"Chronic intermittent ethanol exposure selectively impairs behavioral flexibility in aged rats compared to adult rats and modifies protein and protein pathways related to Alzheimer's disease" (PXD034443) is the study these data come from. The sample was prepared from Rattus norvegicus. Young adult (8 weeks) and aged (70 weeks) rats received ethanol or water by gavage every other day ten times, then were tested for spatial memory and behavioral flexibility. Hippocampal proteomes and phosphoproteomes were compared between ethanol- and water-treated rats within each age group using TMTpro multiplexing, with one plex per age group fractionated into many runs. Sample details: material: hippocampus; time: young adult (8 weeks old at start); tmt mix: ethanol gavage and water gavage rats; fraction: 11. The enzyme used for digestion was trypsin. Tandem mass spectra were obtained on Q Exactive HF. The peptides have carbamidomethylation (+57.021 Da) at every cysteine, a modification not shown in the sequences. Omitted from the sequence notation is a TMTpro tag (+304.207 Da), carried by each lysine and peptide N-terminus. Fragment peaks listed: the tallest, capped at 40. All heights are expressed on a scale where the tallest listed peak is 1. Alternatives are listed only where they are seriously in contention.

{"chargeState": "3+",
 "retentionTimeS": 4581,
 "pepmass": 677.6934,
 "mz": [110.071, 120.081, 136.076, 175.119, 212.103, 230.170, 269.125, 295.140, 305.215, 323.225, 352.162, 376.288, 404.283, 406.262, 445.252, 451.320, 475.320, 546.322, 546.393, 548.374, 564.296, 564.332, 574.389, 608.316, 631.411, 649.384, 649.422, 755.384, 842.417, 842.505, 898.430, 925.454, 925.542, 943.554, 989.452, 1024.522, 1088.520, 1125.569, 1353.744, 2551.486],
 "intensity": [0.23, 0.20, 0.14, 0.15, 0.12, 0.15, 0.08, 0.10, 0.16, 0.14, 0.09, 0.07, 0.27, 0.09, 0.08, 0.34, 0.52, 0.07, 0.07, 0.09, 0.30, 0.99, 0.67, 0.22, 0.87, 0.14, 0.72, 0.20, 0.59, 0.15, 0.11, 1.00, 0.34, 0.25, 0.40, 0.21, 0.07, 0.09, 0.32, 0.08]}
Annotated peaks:
175.119  y1 +R
445.252  y4 +NGV
608.316  y5 +Y
755.384  y6 +F
842.417  y7 +S
989.452  y8 +M(+15.99)
1088.520  y9 +V
404.283  b1 +V
475.320  b2 +A
574.389  b3 +V
631.411  b4 +G
842.505  b6 +PN
943.554  b7 +T
925.454  y8-64
1024.522  y9-64
1125.569  y10-64
925.542  b7-18
376.288  a1
546.393  a3
212.103  PN internal
269.125  GPN internal
120.081  immonium F
136.076  immonium Y
305.215  whole tag
Proposed peptide: VAVGPNTVM(+15.99)SFYNGVR (very strong)
Modified residues: oxidation on M9
Chemical formula: C84[13C]7H144N22[15N]2O26S
Precursor error: +0.2 ppm
Share of listed intensity explained: 64%
From protein: Histone-lysine N-methyltransferase SETD7 (Setd7, A0A8I6A0F7)
Protein's organism: Rattus norvegicus
Neutral mass: 2030.058 Da
Residues whose order the peaks leave open: P5-N6, N13-V15